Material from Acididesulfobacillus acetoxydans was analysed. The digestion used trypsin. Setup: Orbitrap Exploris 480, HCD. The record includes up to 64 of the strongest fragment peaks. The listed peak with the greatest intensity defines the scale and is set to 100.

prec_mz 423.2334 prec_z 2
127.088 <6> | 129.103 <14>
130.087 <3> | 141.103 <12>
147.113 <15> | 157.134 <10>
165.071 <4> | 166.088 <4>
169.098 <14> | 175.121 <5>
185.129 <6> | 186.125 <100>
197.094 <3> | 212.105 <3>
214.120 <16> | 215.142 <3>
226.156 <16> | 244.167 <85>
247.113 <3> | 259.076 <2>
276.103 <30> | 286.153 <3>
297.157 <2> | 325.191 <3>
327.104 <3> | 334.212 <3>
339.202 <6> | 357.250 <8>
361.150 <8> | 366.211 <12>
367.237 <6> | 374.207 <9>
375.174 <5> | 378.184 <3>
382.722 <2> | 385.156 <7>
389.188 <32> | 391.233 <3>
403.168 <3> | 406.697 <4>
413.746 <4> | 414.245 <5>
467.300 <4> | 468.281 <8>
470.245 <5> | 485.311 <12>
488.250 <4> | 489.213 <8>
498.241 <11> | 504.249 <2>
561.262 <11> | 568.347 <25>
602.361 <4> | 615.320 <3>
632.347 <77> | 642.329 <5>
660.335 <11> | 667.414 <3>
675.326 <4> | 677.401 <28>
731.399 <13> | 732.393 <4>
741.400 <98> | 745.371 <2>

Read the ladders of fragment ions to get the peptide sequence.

Precursor: m/z 423.2334; charge: 2+; neutral mass: 844.452 Da.

y series (read from the C-terminus; start 19.018, water plus a proton):
y1 147.113: +128.095 = K
y2 244.167: +97.054 = P
y3 357.250: +113.083 = L/I
y4 485.311: +128.061 = Q
y5 632.347: +147.036 = M(+15.99)
Final y -> MH+: 213.11 = a gap that fits G + R, or N + V (order open)

The b series goes from the N-terminus, and its starting value is a proton (1.007):
b2 214.120: +213.113 = a gap that fits G + R, or N + V (order open)
b4 489.213: +275.093 = a gap that fits M(+15.99) + Q (order open)
Between the last b ion and the whole peptide (MH+ - H2O): 338.24 = an open gap

That gives <gap 213.113>M[Oxidation]QLPK; these steps do not settle the rest. L stands for leucine or isoleucine, which have the same mass.

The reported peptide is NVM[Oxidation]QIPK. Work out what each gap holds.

213.113 Da is NV, whose residues add up to 213.111.
Whole peptide: calculated 844.448 Da, measured 844.452.

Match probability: 99%
Assigned peaks:
y1-H2O 129.103
y1-NH3 130.087
y1 147.113
a2 186.125
b2-NH3 197.094
b2 214.120
y2-H2O 226.156
y2 244.167
int(VM[Oxidation]) 247.113
int(M[Oxidation]Q) 276.103
b3-CH4SO 297.157
y6-CH4SO++ 334.212
int(QIP) 339.202
y3 357.250
y6++ 366.211
int(M[Oxidation]QI) 389.188
parent-CH4SO++ 391.233
y4-H2O 467.300
y4-NH3 468.281
y4 485.311
b4 489.213
y5-CH4SO 568.347
y5-NH3 615.320
y5 632.347
y6-CH4SO 667.414